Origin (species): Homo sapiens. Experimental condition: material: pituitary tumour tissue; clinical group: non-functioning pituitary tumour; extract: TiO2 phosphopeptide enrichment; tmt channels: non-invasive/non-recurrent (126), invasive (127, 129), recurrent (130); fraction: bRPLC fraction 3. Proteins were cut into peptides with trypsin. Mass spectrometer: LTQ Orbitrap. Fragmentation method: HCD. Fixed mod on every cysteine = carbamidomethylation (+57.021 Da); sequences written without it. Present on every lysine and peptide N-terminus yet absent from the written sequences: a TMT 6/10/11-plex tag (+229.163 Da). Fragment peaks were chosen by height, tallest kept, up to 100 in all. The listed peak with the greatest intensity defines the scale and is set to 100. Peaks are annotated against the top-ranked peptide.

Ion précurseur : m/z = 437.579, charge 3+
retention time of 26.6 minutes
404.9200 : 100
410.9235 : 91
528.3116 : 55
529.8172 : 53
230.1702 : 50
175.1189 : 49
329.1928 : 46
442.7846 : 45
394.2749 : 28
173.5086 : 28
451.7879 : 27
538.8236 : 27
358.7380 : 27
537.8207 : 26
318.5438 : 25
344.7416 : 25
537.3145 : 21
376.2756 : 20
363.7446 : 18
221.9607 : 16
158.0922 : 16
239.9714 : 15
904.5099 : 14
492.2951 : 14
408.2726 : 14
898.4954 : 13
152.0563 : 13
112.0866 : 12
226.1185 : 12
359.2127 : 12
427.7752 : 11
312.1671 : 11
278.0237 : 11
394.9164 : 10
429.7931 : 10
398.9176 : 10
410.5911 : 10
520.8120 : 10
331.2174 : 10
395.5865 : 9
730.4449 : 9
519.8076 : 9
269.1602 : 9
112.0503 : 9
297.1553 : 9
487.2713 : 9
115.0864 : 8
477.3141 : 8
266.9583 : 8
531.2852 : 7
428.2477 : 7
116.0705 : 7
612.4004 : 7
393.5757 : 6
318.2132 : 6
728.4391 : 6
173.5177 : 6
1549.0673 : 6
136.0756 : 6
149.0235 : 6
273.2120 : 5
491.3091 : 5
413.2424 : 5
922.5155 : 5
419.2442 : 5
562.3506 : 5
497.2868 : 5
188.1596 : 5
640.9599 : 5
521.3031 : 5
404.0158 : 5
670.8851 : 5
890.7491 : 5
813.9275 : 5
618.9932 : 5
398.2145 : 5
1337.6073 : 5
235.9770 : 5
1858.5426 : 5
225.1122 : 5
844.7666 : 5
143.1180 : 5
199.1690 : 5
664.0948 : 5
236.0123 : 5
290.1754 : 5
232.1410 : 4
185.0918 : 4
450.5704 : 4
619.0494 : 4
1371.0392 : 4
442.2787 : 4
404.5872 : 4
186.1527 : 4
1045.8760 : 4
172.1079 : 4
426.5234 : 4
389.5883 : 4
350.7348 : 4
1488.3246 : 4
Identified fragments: 175.12 (y1), 232.14 (y2), 329.19 (y3), 359.21 (b1), 358.74 (b2++), 408.27 (b3++), 158.09 (y1-NH3), 312.17 (y3-NH3), 398.21 (y4-H3PO4), 497.29 (y5-H3PO4), 427.78 (y6-H3PO4++), 442.78 (b4-H3PO4++), 491.31 (b5-H3PO4++), 331.22 (a1), 404.92 (precursor-H3PO4+++), 112.09 (imm R-NH3), 230.17 (whole tag)
Leading candidate: EKVS(ph)PGR (0.99)
Mods: phosphorylation on S4 | Chemical formula: C48[13C]8H98N13[15N]2O18P | Calculated mass: 1309.7161 Da | Share of listed intensity explained: 31% | Bond coverage: 6 of 6 | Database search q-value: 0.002 | Source protein: Huntingtin (HTT, P42858) | Protein positions: 2931-2937 | Order taken from the database: none